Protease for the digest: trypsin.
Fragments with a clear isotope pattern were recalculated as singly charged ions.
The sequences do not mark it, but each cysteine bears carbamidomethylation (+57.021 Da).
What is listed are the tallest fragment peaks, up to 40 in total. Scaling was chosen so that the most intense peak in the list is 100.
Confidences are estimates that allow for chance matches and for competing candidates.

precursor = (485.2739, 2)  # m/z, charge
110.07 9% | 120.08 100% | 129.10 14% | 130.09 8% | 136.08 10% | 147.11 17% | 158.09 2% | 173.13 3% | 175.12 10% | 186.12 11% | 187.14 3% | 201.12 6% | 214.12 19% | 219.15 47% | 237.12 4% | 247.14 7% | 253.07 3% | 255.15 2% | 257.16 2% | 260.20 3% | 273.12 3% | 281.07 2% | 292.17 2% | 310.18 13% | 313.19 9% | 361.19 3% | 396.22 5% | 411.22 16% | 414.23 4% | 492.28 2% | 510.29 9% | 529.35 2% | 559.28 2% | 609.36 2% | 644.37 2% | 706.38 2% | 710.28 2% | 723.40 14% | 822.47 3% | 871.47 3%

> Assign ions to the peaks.
imm(F) 120.08, y1-H2O 129.10, y1-NH3 130.09, imm(Y) 136.08, y1 147.11, VT-CO internal 173.13, VN-CO internal 186.12, VT internal 201.12, VN internal 214.12, a2 219.15, b2 247.14, y2-H2O 292.17, y2 310.18, VNV internal 313.19, b3 361.19, y3 411.22, NVVT internal 414.23, y4-H2O 492.28, y4 510.29, y5 609.36, y6-NH3 706.38, y6 723.40, y7 822.47

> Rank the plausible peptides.
- FVNVVTYK, 0.99

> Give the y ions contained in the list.
y1, y2, y3, y4, y5, y6 and y7.